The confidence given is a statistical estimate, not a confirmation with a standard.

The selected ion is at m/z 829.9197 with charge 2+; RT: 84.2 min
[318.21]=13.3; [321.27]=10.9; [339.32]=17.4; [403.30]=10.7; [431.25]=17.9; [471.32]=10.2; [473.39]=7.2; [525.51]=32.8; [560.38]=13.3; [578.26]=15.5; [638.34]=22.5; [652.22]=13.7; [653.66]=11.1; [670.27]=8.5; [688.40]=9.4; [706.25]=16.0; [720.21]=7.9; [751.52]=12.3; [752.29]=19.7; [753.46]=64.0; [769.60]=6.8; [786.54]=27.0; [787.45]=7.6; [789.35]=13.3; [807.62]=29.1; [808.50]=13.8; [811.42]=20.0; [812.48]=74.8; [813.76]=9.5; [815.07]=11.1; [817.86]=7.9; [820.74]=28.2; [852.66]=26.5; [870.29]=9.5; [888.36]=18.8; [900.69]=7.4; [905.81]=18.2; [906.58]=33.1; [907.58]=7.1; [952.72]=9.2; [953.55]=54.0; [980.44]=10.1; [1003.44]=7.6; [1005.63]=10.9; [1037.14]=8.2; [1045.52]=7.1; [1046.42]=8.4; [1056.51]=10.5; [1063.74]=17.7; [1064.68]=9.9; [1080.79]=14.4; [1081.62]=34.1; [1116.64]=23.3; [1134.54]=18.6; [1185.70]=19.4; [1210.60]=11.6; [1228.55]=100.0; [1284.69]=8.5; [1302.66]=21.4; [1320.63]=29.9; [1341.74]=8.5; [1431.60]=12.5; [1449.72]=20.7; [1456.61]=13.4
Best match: TTDIFQTVDLWEGK(+6.02)
Assignment confidence: confident
PTMs: a heavy SILAC label on K14 | Elemental formula: C69[13C]6H113N17O25 | Calculated mass: 1657.8295 Da | Matched intensity: 63% | Cleavages seen: 11 of 13 | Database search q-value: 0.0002
Peak labels:
[318.21]=13.3 = b3; [321.27]=10.9 = y3-H2O; [339.32]=17.4 = y3; [403.30]=10.7 = a4; [431.25]=17.9 = b4; [471.32]=10.2 = unknown; [473.39]=7.2 = unknown; [525.51]=32.8 = y4; [560.38]=13.3 = b5-H2O; [578.26]=15.5 = b5; [638.34]=22.5 = y5; [652.22]=13.7 = unknown; [653.66]=11.1 = unknown; [670.27]=8.5 = unknown; [688.40]=9.4 = b6-H2O; [706.25]=16.0 = b6; [720.21]=7.9 = y12-H2O++; [751.52]=12.3 = unknown; [752.29]=19.7 = unknown; [753.46]=64.0 = y6; [769.60]=6.8 = unknown; [786.54]=27.0 = unknown; [787.45]=7.6 = unknown; [789.35]=13.3 = b7-H2O; [807.62]=29.1 = b7; [808.50]=13.8 = b7 13C; [811.42]=20.0 = unknown; [812.48]=74.8 = unknown; [813.76]=9.5 = unknown; [815.07]=11.1 = unknown; [817.86]=7.9 = unknown; [820.74]=28.2 = unknown; [852.66]=26.5 = y7; [870.29]=9.5 = unknown; [888.36]=18.8 = b8-H2O; [900.69]=7.4 = unknown; [905.81]=18.2 = unknown; [906.58]=33.1 = b8; [907.58]=7.1 = b8 13C; [952.72]=9.2 = unknown; [953.55]=54.0 = y8; [980.44]=10.1 = unknown; [1003.44]=7.6 = b9-H2O; [1005.63]=10.9 = unknown; [1037.14]=8.2 = unknown; [1045.52]=7.1 = unknown; [1046.42]=8.4 = unknown; [1056.51]=10.5 = unknown; [1063.74]=17.7 = unknown; [1064.68]=9.9 = unknown; [1080.79]=14.4 = unknown; [1081.62]=34.1 = y9; [1116.64]=23.3 = b10-H2O; [1134.54]=18.6 = b10; [1185.70]=19.4 = unknown; [1210.60]=11.6 = y10-H2O; [1228.55]=100.0 = y10; [1284.69]=8.5 = unknown; [1302.66]=21.4 = b11-H2O; [1320.63]=29.9 = b11; [1341.74]=8.5 = y11; [1431.60]=12.5 = b12-H2O; [1449.72]=20.7 = b12; [1456.61]=13.4 = y12

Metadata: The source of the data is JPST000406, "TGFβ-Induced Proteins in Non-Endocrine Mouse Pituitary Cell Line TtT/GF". The sample was obtained from Mus musculus. Proteins were cut into peptides with trypsin. Acquired on LTQ Orbitrap. Fragment m/z values are accurate only to about 0.5.